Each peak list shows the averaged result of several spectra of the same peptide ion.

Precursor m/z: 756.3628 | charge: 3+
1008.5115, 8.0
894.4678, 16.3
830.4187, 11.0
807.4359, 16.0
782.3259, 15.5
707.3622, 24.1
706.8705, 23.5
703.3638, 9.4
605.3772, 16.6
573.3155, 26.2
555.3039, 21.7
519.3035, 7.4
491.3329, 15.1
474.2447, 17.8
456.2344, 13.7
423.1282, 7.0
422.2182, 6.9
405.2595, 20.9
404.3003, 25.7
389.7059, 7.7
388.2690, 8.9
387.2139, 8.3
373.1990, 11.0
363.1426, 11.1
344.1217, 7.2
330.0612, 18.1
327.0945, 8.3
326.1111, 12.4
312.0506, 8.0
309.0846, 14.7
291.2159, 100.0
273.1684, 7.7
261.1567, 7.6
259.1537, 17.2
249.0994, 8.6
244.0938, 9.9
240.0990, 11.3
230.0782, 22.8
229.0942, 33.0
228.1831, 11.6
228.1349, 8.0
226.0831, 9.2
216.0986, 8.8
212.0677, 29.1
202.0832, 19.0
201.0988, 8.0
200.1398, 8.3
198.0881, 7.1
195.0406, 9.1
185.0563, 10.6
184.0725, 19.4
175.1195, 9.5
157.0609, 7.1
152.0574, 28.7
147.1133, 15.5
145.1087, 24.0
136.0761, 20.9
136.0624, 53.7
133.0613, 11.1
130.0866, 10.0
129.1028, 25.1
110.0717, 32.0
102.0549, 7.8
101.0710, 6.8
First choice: [iTRAQ4plex]-QNSVEQNNNSNSSDNSIK[iTRAQ4plex] [99%]
Mods: an iTRAQ 4-plex tag on the N-terminus and an iTRAQ 4-plex tag on K18
Calculated monoisotopic mass: 2266.0665 Da
Matched intensity: 33%
Bonds covered: 12 of 17
Annotated peaks: 291.2159 is y1 | 404.3003 is y2 | 491.3329 is y3 | 605.3772 is y4 | 807.4359 is y6 | 894.4678 is y7 | 1008.5115 is y8 | 273.1684 is b1 | 387.2139 is b2 | 474.2447 is b3 | 573.3155 is b4 | 830.4187 is b6 | 456.2344 is b3-H2O | 555.3039 is b4-H2O | 101.0710 is Q immonium | 102.0549 is E immonium | 145.1087 is whole tag

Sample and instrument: In terms of species, the sample is from Plasmodium falciparum. Fragmented using HCD.